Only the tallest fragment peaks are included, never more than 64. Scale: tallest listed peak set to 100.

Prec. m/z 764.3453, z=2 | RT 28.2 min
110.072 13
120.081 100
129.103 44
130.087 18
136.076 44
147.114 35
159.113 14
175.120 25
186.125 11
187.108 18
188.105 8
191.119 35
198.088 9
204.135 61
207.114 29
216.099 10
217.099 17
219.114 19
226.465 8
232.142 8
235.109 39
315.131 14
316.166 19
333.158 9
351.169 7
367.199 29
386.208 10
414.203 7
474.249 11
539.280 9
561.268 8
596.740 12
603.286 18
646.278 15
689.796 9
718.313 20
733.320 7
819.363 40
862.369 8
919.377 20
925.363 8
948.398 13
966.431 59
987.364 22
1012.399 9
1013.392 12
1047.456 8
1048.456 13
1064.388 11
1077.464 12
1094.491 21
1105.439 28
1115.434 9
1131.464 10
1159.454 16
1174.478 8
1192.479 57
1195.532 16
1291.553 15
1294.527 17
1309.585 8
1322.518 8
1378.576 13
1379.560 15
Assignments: y1 +R 175.120 | y4 +NGQ 474.249 | y5 +E 603.286 | y6 +D 718.313 | y7 +T 819.363 | y8 +F 966.431 | y9 +Q 1094.491 | y10 +T 1195.532 | y11 +N 1309.585 | b2 +AF 219.114 | b3 +N 333.158 | y9-NH3 1077.464 | a2 191.119 | imm. F 120.081
Best match: AFNTQFTDENGQR
Posterior probability: 99%
Modified residues: none
Intensity explained: 31%
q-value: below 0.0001
Precursor neutral mass: 1526.676 Da

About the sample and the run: Peptides were generated by digestion with trypsin. Fragmentation: HCD.